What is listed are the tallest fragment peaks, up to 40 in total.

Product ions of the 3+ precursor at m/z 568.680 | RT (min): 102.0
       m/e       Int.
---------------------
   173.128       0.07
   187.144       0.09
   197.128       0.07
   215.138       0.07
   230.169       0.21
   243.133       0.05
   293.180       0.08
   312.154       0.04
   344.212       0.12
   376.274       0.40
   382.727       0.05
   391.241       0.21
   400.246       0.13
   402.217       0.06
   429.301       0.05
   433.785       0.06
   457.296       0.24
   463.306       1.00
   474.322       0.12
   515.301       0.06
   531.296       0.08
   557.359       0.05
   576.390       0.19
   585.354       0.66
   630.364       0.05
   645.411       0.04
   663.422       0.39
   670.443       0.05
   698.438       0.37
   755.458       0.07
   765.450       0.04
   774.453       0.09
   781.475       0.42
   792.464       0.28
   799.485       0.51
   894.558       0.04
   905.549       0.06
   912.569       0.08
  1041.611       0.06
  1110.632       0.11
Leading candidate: [TMT6plex]-NLQLTIESLSK[TMT6plex] - firm
PTMs: a TMT 6/10/11-plex tag on the N-terminus and a TMT 6/10/11-plex tag on K11
Elemental formula: C70[13C]8H136N16[15N]2O23
Theoretical neutral mass: 1703.0235 Da
Intensity explained: 84%
Backbone bonds with an ion: 10 of 10
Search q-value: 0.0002
Protein: Exocyst complex component 4 (Sec8, Q9VNH6)
Residues: 548-558
Species: Drosophila melanogaster
Precursor neutral mass: 1703.018 Da
Ions assigned:
| m/z | ion |
|---|---|
| 187.144 | internal LT-28 |
| 197.128 | internal LT-18 |
| 215.138 | internal LT |
| 230.169 | intact tag |
| 243.133 | internal IE |
| 344.212 | b1 |
| 376.274 | y1 |
| 429.301 | a2 |
| 457.296 | b2 |
| 463.306 | y2 |
| 557.359 | a3 |
| 576.390 | y3 |
| 585.354 | b3 |
| 645.411 | y4-18 |
| 663.422 | y4 |
| 670.443 | a4 |
| 698.438 | b4 |
| 774.453 | y5-18 |
| 781.475 | b5-18 |
| 792.464 | y5 |
| 799.485 | b5 |
| 894.558 | b6-18 |
| 905.549 | y6 |
| 912.569 | b6 |
| 1041.611 | b7 |
| 1110.632 | b8-18 |

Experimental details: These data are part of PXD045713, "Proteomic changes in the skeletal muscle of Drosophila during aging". Sample source (organism): Drosophila melanogaster. Sample details: run type: fraction series; strain: w1118; material: thorax (skeletal muscle), male; mixed conditions: age 1 week and 8 weeks; fraction: 5. Digestion was done with trypsin. Data were collected with HCD fragmentation on Orbitrap Fusion.